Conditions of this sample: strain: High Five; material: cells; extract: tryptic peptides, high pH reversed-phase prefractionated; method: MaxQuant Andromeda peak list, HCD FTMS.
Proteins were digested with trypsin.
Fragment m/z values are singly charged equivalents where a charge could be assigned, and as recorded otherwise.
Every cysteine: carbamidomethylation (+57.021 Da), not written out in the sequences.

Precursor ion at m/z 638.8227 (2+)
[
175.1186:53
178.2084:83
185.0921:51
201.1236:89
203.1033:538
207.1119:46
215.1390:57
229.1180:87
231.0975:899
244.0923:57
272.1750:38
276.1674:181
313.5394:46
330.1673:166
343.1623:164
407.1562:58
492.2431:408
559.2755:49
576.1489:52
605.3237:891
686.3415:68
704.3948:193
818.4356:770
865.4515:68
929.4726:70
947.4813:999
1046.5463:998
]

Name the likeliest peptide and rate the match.
TEVENVISETR
P(correct): 99%
Other possibilities: none

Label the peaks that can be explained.
947.4813 y8, 1046.5463 y9, 231.0975 b2, 605.3237 y5, 818.4356 y7, 203.1033 a2, 492.2431 y4, 704.3948 y6, 276.1674 y2, 330.1673 b3, 343.1623 internal-VEN, 201.1236 internal-IS, 229.1180 internal-EV, 929.4726 y8-H2O, 244.0923 internal-EN, 175.1186 y1